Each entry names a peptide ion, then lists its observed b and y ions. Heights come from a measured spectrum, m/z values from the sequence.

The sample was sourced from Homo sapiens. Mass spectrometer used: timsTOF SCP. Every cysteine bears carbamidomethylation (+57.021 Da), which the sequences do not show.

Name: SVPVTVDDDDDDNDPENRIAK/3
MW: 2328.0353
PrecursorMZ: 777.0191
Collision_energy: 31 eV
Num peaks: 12
284.160 278 b3
301.193 285 y5 2+
414.240 543 y7 2+
484.277 342 b5
528.775 349 y9 2+
586.289 315 y10 2+
601.378 379 y5
643.802 285 y11 2+
873.856 409 y15 2+
923.390 999 y16 2+
973.914 90 y17 2+
1071.975 201 y19 2+

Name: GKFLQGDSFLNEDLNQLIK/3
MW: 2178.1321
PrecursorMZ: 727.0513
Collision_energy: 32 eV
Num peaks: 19
316.182 500 b6 2+
373.281 277 y3
417.211 919 b8 2+
446.276 892 b4
501.340 865 y4
543.793 955 y9 2+
547.287 999 b10 2+
574.335 687 b5
604.309 972 b11 2+
615.382 455 y5
728.466 722 y6
746.383 80 b7
833.415 651 b8
839.907 740 b15 2+
843.493 490 y7
972.536 357 y8
980.484 392 b9
1086.579 303 y9
1093.568 865 b10

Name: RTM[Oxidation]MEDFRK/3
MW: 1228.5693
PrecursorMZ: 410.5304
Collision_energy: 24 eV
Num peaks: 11
258.156 396 b2
303.214 599 y2
405.191 608 b3
450.282 999 y3
536.232 485 b4
537.241 524 y8 2+
542.239 410 b8 2+
565.309 732 y4
665.275 262 b5
694.352 455 y5
972.428 445 y7

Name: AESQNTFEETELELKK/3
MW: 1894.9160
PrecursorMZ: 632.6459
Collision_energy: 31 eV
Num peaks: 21
388.292 185 y3
430.758 298 y7 2+
495.279 498 y8 2+
517.334 269 y4
530.221 237 b5
559.801 275 y9 2+
630.419 168 y5
631.268 191 b6
633.335 999 y10 2+
683.859 365 y11 2+
740.880 287 y12 2+
759.461 182 y6
804.909 249 y13 2+
848.425 275 y14 2+
860.509 261 y7
907.379 194 b8
912.947 130 y15 2+
989.551 122 y8
1118.594 119 y9
1265.662 177 y10
1366.710 67 y11